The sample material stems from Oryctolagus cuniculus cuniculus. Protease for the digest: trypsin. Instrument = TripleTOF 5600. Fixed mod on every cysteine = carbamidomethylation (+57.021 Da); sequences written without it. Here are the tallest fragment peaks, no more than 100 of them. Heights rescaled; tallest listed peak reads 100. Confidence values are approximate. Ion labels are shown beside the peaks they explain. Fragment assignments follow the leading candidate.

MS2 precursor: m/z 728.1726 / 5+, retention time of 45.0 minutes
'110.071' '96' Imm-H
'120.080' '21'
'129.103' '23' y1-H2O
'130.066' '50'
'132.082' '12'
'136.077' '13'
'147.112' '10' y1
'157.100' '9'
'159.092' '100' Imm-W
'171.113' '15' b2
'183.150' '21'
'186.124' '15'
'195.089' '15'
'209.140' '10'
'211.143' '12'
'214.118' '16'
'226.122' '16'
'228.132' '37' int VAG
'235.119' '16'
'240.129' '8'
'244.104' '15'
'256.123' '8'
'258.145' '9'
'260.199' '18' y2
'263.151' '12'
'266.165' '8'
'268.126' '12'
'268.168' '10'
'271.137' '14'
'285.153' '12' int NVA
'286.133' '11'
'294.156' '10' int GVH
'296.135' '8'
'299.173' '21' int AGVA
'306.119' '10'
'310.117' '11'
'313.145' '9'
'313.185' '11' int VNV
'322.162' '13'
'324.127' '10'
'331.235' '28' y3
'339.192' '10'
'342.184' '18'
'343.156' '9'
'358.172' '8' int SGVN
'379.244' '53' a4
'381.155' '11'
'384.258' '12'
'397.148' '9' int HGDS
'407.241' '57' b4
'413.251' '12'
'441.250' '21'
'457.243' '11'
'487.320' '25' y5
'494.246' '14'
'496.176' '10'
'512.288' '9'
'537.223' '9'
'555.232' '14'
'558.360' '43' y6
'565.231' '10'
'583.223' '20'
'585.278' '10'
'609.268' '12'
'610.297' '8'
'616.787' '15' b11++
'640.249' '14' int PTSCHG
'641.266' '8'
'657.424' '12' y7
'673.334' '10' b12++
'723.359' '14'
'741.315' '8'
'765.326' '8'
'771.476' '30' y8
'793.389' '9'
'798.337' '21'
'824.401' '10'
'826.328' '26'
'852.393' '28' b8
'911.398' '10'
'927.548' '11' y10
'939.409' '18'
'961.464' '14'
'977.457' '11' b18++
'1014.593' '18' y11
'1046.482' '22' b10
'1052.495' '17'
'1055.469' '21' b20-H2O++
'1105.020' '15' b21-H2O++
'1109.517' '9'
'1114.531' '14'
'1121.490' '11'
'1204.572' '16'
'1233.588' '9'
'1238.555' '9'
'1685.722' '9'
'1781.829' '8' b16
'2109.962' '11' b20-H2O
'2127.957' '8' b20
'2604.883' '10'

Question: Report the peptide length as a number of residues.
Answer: Length: 35 residues.

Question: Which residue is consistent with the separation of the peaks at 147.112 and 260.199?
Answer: The gap comes to 113.087. The residue that fits is leucine or isoleucine (L/I), residue mass 113.084.

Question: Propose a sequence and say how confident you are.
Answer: LGVHPTSCHGWIIGEHGDSSVPLWSGVNVAGVALK
How sure: very high, 99%

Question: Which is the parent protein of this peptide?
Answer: L-lactate dehydrogenase (LDHC, G1TIS1), residues 178 to 212.

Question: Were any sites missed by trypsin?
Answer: No missed cleavages.

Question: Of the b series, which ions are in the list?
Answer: b2, b4, b8, b10, b11, b12, b16, b18 and b20.